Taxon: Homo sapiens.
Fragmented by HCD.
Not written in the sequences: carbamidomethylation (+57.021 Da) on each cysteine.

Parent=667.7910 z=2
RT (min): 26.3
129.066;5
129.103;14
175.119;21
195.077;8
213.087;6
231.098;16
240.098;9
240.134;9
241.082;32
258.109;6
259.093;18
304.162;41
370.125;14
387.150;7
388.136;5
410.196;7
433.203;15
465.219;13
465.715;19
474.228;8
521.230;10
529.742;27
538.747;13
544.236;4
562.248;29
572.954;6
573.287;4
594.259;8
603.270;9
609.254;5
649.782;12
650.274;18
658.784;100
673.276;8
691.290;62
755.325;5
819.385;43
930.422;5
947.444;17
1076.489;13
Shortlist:
- EEEQKEEEER [confident]
Mods: none; Mass error: +3.1 ppm; Bonds covered: 9 of 9; Protein match: DDRGK domain-containing protein 1 (DDRGK1, Q96HY6); Protein's organism: Homo sapiens
Peak assignments: 175.119 is y1, 231.098 is a2, 240.098 is int. EQ-18, 241.082 is b2-18, 258.109 is int. EQ, 259.093 is b2, 304.162 is y2, 370.125 is b3-18, 387.150 is int. EEQ, 388.136 is b3, 410.196 is y6(2+), 433.203 is y3, 465.219 is y7-18(2+), 465.715 is y7-17(2+), 474.228 is y7(2+), 529.742 is y8-18(2+), 538.747 is y8(2+), 544.236 is y4-18, 562.248 is y4, 594.259 is y9-18(2+), 603.270 is y9(2+), 658.784 is prec-18(2+), 673.276 is y5-18, 691.290 is y5, 755.325 is b6-18, 819.385 is y6, 930.422 is y7-17, 947.444 is y7, 1076.489 is y8